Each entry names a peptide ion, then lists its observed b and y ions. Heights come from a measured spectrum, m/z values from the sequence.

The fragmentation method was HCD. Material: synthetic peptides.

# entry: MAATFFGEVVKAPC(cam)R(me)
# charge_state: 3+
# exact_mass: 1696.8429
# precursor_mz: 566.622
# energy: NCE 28
189.135|4.0% (y1)
203.085|39.0% (b2)
274.122|17.0% (b3)
375.170|2.0% (b4)
422.247|2.0% (y7++)
446.218|14.0% (y3)
486.768|2.0% (y8++)
515.279|16.0% (y9++)
517.255|21.0% (y4)
588.813|36.0% (y10++)
645.350|22.0% (y5)
662.348|52.0% (y11++)
712.871|52.0% (y12++)
744.419|21.0% (y6)
748.390|100.0% (y13++)
783.909|73.0% (y14++)
843.487|10.0% (y7)
972.530|4.0% (y8)
1029.551|19.0% (y9)
1176.619|5.0% (y10)

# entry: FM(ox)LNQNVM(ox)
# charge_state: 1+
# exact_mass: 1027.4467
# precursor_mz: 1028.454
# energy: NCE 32
166.053|26.0% (y1)
265.122|24.0% (y2)
295.111|100.0% (b2)
379.165|12.0% (y3)
408.195|27.0% (b3)
507.223|7.0% (y4)
522.238|33.0% (b4)
621.266|11.0% (y5)
650.297|34.0% (b5)
734.350|4.0% (y6)
764.340|17.0% (b6)
863.408|15.0% (b7)

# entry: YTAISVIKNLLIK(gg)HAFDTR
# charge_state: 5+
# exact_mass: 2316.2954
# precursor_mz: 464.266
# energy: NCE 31
175.119|5.0% (y1)
265.118|13.0% (b2)
276.167|100.0% (y2)
336.155|5.0% (b3)
373.683|11.0% (y6++)
391.194|8.0% (y3)
449.239|4.0% (b4)
494.752|23.0% (y7++)
523.967|7.0% (y12+++)
536.271|2.0% (b5)
538.262|11.0% (y4)
551.294|37.0% (y8++)
561.662|13.0% (y13+++)
594.684|5.0% (y14+++)
607.836|11.0% (y9++)
609.299|23.0% (y5)
623.695|33.0% (y15+++)
643.044|2.0% (b16+++)
661.390|11.0% (y16+++)
664.378|6.0% (y10++)
685.069|2.0% (y17+++)
721.399|23.0% (y11++)
746.358|37.0% (y6)
785.447|18.0% (y12++)
841.989|8.0% (y13++)
855.009|2.0% (b14++)
935.039|3.0% (y15++)
988.496|8.0% (y7)
990.562|7.0% (b9)
991.581|3.0% (y16++)
1101.580|2.0% (y8)
1103.646|3.0% (b10)

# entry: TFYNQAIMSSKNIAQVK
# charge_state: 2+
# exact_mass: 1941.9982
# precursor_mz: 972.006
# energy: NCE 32
147.113|16.2% (y1)
246.181|32.4% (y2)
249.123|54.1% (b2)
374.240|18.9% (y3)
412.187|21.6% (b3)
445.277|45.9% (y4)
526.230|10.8% (b4)
558.361|10.8% (y5)
645.366|10.8% (y12++)
654.288|21.6% (b5)
672.404|24.3% (y6)
693.330|5.4% (b12++)
725.325|32.4% (b6)
749.872|2.7% (b13++)
766.417|16.2% (y14++)
785.390|2.7% (b14++)
800.499|5.4% (y7)
838.409|10.8% (b7)
847.948|40.6% (y15++)
887.531|24.3% (y8)
974.563|54.1% (y9)
1105.603|100.0% (y10)
1218.688|64.8% (y11)
1289.725|51.4% (y12)
1417.783|5.4% (y13)
1531.826|13.5% (y14)

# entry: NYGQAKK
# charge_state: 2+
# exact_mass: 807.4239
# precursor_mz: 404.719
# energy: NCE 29
147.113|12.0% (y1)
275.208|11.0% (y2)
278.114|11.0% (b2)
335.135|2.0% (b3)
346.245|10.0% (y3)
347.698|19.0% (y6++)
474.303|5.0% (y4)
531.325|100.0% (y5)
694.388|28.0% (y6)